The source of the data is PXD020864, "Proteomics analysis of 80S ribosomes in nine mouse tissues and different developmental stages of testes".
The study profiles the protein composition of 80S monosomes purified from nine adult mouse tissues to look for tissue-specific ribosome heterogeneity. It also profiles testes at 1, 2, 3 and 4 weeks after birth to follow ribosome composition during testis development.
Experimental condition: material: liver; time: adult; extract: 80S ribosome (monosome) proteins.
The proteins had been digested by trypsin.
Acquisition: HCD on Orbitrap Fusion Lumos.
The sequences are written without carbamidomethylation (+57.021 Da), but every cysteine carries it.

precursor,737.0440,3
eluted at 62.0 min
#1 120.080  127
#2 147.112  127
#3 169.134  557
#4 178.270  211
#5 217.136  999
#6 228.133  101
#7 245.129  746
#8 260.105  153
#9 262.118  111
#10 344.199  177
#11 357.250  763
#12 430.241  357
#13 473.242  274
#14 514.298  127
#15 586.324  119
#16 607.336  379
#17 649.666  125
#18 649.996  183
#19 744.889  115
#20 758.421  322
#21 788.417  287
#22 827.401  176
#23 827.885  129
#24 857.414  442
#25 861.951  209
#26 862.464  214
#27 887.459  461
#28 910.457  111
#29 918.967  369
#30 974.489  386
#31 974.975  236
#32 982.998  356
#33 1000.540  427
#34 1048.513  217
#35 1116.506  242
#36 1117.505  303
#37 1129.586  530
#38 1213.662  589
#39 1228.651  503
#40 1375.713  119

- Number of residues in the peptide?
  18 amino acid residues.

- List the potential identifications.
  IMQNFSFQPCKETQIPLK, very high, 99%

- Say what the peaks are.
  immonium F (120.080), y1+ (147.112), a2+ (217.136), b2+ (245.129), int MQ (260.105), int NF (262.118), y3+ (357.250), y10++ (607.336), y12++ (744.889), y13++ (788.417), y14++ (861.951), y15-NH3++ (910.457), y15++ (918.967), y16-NH3++ (974.489), y16++ (982.998), y17++ (1048.513), y10+ (1213.662)
Another precursor seems to contribute: PFVELETNLPASR [z=2] - b3+ (344.199), y4+ (430.241), b4+ (473.242), b5+ (586.324), y7+ (758.421), y8+ (887.459), y9+ (1000.540), y10+ (1129.586), y11+ (1228.651), y12+ (1375.713)